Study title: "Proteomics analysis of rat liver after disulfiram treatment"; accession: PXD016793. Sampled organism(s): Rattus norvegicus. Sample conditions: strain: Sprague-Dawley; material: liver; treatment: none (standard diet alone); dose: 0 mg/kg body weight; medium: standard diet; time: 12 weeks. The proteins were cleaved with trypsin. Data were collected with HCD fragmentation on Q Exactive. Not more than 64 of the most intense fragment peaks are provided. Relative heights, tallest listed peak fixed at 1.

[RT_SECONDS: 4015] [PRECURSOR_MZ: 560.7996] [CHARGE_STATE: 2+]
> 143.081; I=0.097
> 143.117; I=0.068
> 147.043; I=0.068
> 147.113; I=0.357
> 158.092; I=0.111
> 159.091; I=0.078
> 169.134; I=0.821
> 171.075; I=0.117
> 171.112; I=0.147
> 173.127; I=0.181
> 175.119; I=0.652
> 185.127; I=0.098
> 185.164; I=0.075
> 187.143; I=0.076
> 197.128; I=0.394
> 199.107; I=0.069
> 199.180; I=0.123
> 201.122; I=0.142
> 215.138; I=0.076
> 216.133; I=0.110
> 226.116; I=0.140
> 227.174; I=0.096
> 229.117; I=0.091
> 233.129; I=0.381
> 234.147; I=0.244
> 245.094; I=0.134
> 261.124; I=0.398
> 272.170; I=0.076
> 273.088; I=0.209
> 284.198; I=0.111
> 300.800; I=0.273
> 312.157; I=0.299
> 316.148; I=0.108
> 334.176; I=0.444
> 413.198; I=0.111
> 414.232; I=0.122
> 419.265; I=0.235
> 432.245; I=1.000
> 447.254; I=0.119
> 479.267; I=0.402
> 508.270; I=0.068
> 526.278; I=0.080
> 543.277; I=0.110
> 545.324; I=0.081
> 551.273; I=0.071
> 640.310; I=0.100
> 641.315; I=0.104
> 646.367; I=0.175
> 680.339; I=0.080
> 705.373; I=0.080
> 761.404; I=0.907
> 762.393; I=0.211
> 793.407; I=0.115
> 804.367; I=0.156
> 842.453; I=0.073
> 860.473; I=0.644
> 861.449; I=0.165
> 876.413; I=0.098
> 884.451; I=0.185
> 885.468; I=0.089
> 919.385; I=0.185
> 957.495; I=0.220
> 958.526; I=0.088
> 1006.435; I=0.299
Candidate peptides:
1) YPVDTLPTSK, probability 99%
Modified residues: none
Molecular formula: C51H81N11O17
Explained intensity: 38%
Bond coverage: 6 of 9
Organism: Rattus norvegicus
Measured neutral mass: 1119.585 Da
Residues whose order the peaks leave open: D4-L6, P7-T8
Identified fragments:
147.11  y1
234.15  y2
432.25  y4
761.40  y7
860.47  y8
479.27  y9++
261.12  b2
216.13  y2-H2O
414.23  y4-H2O
233.13  a2
312.16  int(PVD)
316.15  int(VDT)